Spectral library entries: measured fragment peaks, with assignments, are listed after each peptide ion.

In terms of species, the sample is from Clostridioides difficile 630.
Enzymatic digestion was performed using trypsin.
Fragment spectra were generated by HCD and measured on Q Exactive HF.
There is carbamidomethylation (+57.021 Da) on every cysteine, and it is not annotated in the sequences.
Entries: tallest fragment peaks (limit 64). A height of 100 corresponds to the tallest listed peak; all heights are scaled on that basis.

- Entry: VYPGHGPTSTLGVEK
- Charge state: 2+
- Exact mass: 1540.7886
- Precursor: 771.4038
110.072, int 43 [H immonium]
116.327, int 4
128.082, int 4
129.103, int 45 [y1-H2O]
130.086, int 20 [y1-NH3]
136.066, int 5
136.076, int 47 [Y immonium]
147.113, int 40 [y1]
176.814, int 5
187.144, int 6
193.097, int 34
195.087, int 6 [int GH]
203.104, int 5
235.144, int 29 [a2]
258.145, int 19 [y2-H2O]
260.197, int 17
263.138, int 5 [b2]
276.155, int 20 [y2]
278.114, int 25
280.105, int 19
292.139, int 25 [int PGH]
300.119, int 8
300.294, int 5
305.995, int 8
311.140, int 9
347.191, int 20
425.228, int 9
432.247, int 8 [y4]
447.254, int 6
460.278, int 5
461.275, int 5
513.822, int 5
559.309, int 6
563.300, int 51 [y11²⁺]
574.294, int 10
596.821, int 5
631.328, int 27 [y13-H2O²⁺]
640.336, int 100 [y13²⁺]
653.335, int 7
721.860, int 18 [y14²⁺]
905.445, int 9
931.515, int 35 [y9]
939.478, int 10
988.540, int 52 [y10]
1004.517, int 8
1167.575, int 6 [b12]
1182.607, int 8 [y12]
1279.678, int 17 [y13]
1280.628, int 6
1436.147, int 6
$$$$
Confidence: 0.99

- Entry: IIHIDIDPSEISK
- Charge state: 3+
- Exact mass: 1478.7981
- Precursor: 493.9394
110.072, int 51 [H immonium]
113.066, int 4
116.447, int 4
120.081, int 11
129.102, int 28 [y1-H2O]
130.086, int 8 [y1-NH3]
136.075, int 9
147.113, int 18 [y1]
166.086, int 18
185.092, int 12 [int PS]
192.055, int 5
199.180, int 34 [a2]
201.123, int 18 [int IS]
216.135, int 6 [y2-H2O]
217.080, int 5 [int SE]
223.157, int 8 [int IH-CO]
227.176, int 10 [b2]
229.119, int 9 [int ID]
234.146, int 34 [y2]
243.137, int 5
251.152, int 32 [int IH]
259.564, int 5
267.134, int 40
296.125, int 11 [int PSE-H2O]
296.679, int 21 [b5²⁺]
305.966, int 9
306.003, int 10
314.136, int 32 [int PSE]
330.680, int 46 [y6²⁺]
331.187, int 6
339.223, int 7
347.229, int 19 [y3]
348.047, int 5
364.234, int 61 [b3]
366.178, int 37 [int HID]
427.220, int 20 [int PSEI]
458.262, int 6 [y4-H2O]
476.271, int 9 [y4]
477.319, int 8 [b4]
479.262, int 22 [int IHID]
504.701, int 5
507.259, int 6
563.303, int 43 [y5]
592.344, int 85 [b5]
594.290, int 22
660.357, int 100 [y6]
661.372, int 10
705.428, int 20 [b6]
707.373, int 9
820.460, int 21 [b7]
$$$$
Confidence: 0.99

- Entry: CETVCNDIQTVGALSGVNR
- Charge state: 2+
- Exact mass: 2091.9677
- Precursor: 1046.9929
120.081, int 33
129.102, int 6
136.398, int 5
165.103, int 8
175.120, int 7 [y1]
185.093, int 6
211.275, int 28
223.155, int 6
242.151, int 6 [int IQ]
262.084, int 7 [a2]
276.133, int 10
289.162, int 9 [y2]
290.080, int 13 [b2]
365.282, int 7
373.118, int 30 [b3-H2O]
390.111, int 10 [int CND]
391.128, int 33 [b3]
444.278, int 9
472.189, int 22 [b4-H2O]
490.194, int 8 [b4]
508.243, int 7
532.286, int 24 [y5]
541.231, int 5
645.371, int 13 [y6]
698.533, int 7
716.402, int 9 [y7]
773.427, int 100 [y8]
862.271, int 7 [b7-NH3]
872.497, int 31 [y9]
908.445, int 11
973.539, int 37 [y10]
974.558, int 8
1002.521, int 12
1084.568, int 8 [y11-NH3]
1101.603, int 48 [y11]
1214.696, int 22 [y12]
1329.721, int 12 [y13]
1398.664, int 6
1443.747, int 9 [y14]
1603.784, int 26 [y15]
$$$$
Confidence: 0.99

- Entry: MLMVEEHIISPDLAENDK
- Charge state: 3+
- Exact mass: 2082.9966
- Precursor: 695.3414
104.053, int 22 [M immonium]
110.072, int 18 [H immonium]
120.081, int 42
129.103, int 21 [y1-H2O]
130.087, int 4 [y1-NH3]
136.076, int 29
143.118, int 3
147.113, int 16 [y1]
169.135, int 4
172.116, int 27
183.115, int 8 [int IS-H2O]
199.108, int 4
199.182, int 4
201.124, int 19 [int IS]
203.121, int 6
217.081, int 5
217.137, int 100 [a2]
217.160, int 5
227.104, int 13
229.119, int 27 [int VE]
234.146, int 3
235.108, int 6
237.124, int 10
245.132, int 35 [b2]
251.152, int 5 [int HI]
263.103, int 17
265.116, int 4
267.111, int 4 [int EH]
305.993, int 7
346.142, int 6
364.152, int 6
376.183, int 17 [y3]
378.133, int 5
380.195, int 3 [int EHI]
396.151, int 5 [int EEH]
398.207, int 4
451.218, int 4 [y8²⁺]
461.169, int 4
505.228, int 5 [y4]
560.304, int 4
564.317, int 4
576.266, int 12 [y5]
598.270, int 4
608.306, int 4
626.260, int 17
664.831, int 31
689.346, int 22 [y6]
711.350, int 6
739.343, int 25
746.351, int 3
804.388, int 11 [y7]
826.408, int 21
840.385, int 5
842.383, int 4
852.426, int 12
870.386, int 5 [b7]
901.427, int 28 [y8]
920.440, int 5 [y16²⁺]
920.954, int 11
939.468, int 18
988.464, int 36 [y9]
1101.546, int 40 [y10]
1214.636, int 14 [y11]
1328.650, int 24
$$$$
Confidence: 0.99